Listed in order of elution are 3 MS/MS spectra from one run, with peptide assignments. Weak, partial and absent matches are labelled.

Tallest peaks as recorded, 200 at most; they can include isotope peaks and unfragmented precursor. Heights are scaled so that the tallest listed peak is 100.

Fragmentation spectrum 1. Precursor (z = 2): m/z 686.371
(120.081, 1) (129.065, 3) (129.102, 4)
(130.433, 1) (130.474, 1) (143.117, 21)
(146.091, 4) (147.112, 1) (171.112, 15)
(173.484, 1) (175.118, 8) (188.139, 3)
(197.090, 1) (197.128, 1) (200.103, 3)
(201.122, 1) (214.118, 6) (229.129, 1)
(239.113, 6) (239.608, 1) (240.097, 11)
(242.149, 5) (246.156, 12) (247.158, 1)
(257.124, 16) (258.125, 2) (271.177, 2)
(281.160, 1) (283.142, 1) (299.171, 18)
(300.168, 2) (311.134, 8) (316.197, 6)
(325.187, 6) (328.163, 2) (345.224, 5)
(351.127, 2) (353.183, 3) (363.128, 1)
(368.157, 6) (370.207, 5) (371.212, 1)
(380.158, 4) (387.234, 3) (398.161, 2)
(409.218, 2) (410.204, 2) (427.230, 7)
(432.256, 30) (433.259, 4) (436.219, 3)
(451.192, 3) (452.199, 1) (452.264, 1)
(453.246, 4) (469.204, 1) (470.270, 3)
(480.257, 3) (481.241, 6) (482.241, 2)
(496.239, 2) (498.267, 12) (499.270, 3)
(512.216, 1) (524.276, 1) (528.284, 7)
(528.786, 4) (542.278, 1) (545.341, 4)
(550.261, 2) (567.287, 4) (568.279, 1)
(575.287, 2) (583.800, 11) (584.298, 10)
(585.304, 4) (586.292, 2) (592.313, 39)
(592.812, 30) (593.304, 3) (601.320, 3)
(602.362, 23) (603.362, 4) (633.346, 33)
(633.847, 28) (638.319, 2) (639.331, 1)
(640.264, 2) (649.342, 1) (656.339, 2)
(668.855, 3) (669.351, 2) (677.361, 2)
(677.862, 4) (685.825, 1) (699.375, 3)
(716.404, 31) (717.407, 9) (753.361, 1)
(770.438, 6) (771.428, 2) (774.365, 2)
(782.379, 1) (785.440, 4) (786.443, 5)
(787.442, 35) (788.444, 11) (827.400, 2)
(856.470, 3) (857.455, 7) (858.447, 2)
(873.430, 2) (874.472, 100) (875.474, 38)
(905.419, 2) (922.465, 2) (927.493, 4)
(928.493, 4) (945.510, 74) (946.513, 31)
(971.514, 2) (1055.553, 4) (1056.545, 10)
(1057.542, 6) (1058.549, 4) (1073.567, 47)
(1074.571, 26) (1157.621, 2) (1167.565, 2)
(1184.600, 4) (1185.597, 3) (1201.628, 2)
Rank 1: GLQQASANGISVAR
Probability correct: 99%
Ion assignments:
143.117  a2+
171.112  b2+
175.118  y1+
200.103  internal QA
201.122  internal IS
229.129  y2-NH3+
242.149  internal LQ
246.156  y2+
247.158  y2+ M+1
257.124  internal QQ
258.125  internal QQ M+1
271.177  a3+
281.160  b3-H2O+
299.171  b3+
328.163  internal QQA
345.224  y3+
370.207  internal LQQ
371.212  internal LQQ M+1
409.218  b4-H2O+
410.204  b4-NH3+
427.230  b4+
432.256  y4+
433.259  y4+ M+1
470.270  a5+
480.257  b5-H2O+
481.241  b5-NH3+
482.241  b5-NH3+ M+1
498.267  b5+
499.270  b5+ M+1
528.284  y11-H2O++
528.786  y11-H2O++ M+1
545.341  y5+
567.287  b6-H2O+
592.313  y12-H2O++
592.812  y12-H2O++ M+1
601.320  y12++
602.362  y6+
603.362  y6+ M+1
638.319  b7-H2O+
649.342  y13-NH3++
656.339  b7+
677.361  precursor-H2O++
677.862  precursor-NH3++
699.375  y7-NH3+
716.404  y7+
717.407  y7+ M+1
787.442  y8+
788.444  y8+ M+1
827.400  b9+
856.470  y9-H2O+
857.455  y9-NH3+
874.472  y9+
875.474  y9+ M+1
922.465  b10-H2O+
927.493  y10-H2O+
928.493  y10-H2O+ M+1
945.510  y10+
946.513  y10+ M+1
1055.553  y11-H2O+
1056.545  y11-NH3+
1057.542  y11-NH3+ M+1
1058.549  y11-NH3+ M+2
1073.567  y11+
1074.571  y11+ M+1
1184.600  y12-NH3+
1185.597  y12-NH3+ M+1
1201.628  y12+

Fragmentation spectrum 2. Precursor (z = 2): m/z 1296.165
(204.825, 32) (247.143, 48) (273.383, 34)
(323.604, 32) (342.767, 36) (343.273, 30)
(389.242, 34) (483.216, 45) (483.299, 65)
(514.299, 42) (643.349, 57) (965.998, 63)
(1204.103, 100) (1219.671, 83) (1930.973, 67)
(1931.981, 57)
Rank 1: FVLETAPDPTSDVGVAGAQAYILEK
Probability correct: 60%
Ion assignments:
247.143  b2+
389.242  y3+
643.349  b6-H2O+
965.998  y19++
1219.671  y12+
1930.973  y19+
1931.981  y19+ M+1

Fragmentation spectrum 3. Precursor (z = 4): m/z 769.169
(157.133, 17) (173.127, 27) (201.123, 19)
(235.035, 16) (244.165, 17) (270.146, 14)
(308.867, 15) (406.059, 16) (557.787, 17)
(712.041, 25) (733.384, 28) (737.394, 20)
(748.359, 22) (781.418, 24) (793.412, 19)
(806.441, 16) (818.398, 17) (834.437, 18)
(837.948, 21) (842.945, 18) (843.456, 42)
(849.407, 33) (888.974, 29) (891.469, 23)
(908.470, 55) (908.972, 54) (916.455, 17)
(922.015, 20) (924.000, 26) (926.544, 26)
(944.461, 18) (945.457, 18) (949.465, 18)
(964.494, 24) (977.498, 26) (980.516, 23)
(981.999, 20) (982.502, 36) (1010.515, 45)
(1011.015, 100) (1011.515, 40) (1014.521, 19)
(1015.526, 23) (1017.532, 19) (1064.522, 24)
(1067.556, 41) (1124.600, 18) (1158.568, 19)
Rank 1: SLGSNNKTNVVLATLAGLTELKTPEEFAR
Probability correct: 90%
Ion assignments:
173.127  a2+
201.123  b2+
557.787  b11++
737.394  y13-NH3++
748.359  y6+
781.418  y14++
837.948  y15++
849.407  y7+
916.455  b9+
924.000  y17++
977.498  y8+
1015.526  b10+

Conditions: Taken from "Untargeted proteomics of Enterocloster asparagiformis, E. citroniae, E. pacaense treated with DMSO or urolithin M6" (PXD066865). Anaerobic cultures treated 4 h with 50 µM urolithin M6 or DMSO; cells pelleted, PBS-washed, sonicated in Tris/NaCl lysis buffer with protease inhibitors; soluble proteins analysed by untargeted LC-MS/MS on an Orbitrap Fusion. Sample conditions: material: cell lysate; treatment: vehicle (DMSO); time: 4 h. Proteolysis was carried out with trypsin. Measured on Orbitrap Fusion.